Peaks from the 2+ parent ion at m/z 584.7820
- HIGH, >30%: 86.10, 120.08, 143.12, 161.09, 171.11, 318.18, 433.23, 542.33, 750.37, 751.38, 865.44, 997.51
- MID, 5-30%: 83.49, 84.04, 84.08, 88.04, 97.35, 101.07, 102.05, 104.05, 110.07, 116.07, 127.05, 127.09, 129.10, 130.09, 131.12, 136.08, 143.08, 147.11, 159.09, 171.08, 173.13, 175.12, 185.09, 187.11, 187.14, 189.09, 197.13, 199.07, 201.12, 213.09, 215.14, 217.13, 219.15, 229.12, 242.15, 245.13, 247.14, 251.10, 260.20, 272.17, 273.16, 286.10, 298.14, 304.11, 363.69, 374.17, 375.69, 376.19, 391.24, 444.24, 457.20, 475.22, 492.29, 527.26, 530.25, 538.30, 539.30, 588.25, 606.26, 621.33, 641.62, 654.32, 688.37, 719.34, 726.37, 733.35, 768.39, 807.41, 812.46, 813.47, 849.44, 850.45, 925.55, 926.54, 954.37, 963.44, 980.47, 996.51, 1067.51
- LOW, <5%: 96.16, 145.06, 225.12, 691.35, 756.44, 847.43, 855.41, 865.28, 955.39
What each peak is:
147.11 → y1
260.20 → y2
391.24 → y3
492.29 → y4
621.33 → y5
768.39 → y6
865.44 → y7
433.23 → y7²⁺
980.47 → y8
1067.51 → y9
189.09 → b2
304.11 → b3
129.10 → y1-H2O
130.09 → y1-NH3
847.43 → y7-H2O
963.44 → y8-NH3
171.08 → b2-H2O
286.10 → b3-H2O
161.09 → a2
185.09 → internal DP-CO
213.09 → internal DP
217.13 → internal PF-CO
245.13 → internal PF
374.17 → internal PFE
475.22 → internal PFET
606.26 → internal PFETM
719.34 → internal PFETML
84.04 → imm(E-H2O)
84.08 → imm(K-NH3)
86.10 → imm(L/I)
88.04 → imm(D)
102.05 → imm(E)
104.05 → imm(M)
120.08 → imm(F)
Peptide candidates: {"TSDPFETMLK": "99%"}
PTMs: none; Molecular formula: C51H81N11O18S; Monoisotopic mass: 1167.5482 Da; Explained intensity: 45%; Backbone bonds with an ion: 9 of 9; Precursor neutral mass: 1167.549 Da; Stretches of unproven order: none
Probable second peptide in the scan: AVFVPDIYSR (2+), giving b2 171.11, y1 175.12, b3 318.18, y4 538.30, y6 750.37, y7 849.44, y8 996.51

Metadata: Organism of origin: Canis lupus lupus. Sample details: material: periodontal ligament stem cells. The peptides result from digestion with trypsin. Recorded on Q Exactive.